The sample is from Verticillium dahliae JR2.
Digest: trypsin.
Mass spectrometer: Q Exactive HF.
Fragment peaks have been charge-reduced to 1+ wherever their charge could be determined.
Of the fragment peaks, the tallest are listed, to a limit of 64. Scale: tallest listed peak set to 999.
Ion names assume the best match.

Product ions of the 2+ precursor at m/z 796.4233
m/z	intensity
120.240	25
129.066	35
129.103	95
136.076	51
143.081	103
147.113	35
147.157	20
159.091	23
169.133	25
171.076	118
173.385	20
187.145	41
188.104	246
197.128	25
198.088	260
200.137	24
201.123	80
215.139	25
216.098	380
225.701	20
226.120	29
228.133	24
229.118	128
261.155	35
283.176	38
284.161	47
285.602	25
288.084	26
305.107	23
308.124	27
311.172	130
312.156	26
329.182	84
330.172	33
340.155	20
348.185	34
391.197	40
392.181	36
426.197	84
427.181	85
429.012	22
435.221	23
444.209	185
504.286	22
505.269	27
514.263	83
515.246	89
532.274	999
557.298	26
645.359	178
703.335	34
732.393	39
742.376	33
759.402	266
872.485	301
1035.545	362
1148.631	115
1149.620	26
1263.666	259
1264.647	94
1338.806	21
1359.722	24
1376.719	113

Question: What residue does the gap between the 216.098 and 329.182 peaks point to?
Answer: Observed difference: 113.084. Matching residue: leucine or isoleucine (L/I). Residue mass: 113.084.

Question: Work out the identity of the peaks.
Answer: y1-H2O (129.103) | imm(Y) (136.076) | y1 (147.113) | int(TI-CO) (187.145) | a2 (188.104) | int(TI-H2O) (197.128) | b2-H2O (198.088) | int(ID-CO) (201.123) | int(TI) (215.139) | b2 (216.098) | int(IN) (228.133) | int(ID) (229.118) | y2 (261.155) | b3-H2O (311.172) | b3-NH3 (312.156) | b3 (329.182) | y3 (348.185) | int(YIN) (391.197) | int(DLY) (392.181) | b4-H2O (426.197) | b4-NH3 (427.181) | y4 (435.221) | b4 (444.209) | int(LYIN) (504.286) | int(IDLY) (505.269) | y5-H2O (514.263) | y5-NH3 (515.246) | y5 (532.274) | b5 (557.298) | y6 (645.359) | b6-NH3 (703.335) | y7-NH3 (742.376) | y7 (759.402) | y8 (872.485) | y9 (1035.545) | y10 (1148.631) | y11 (1263.666) | y12-NH3 (1359.722)

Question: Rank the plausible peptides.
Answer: NTIDLYINLPSSNK
Assignment confidence: almost certain, 99%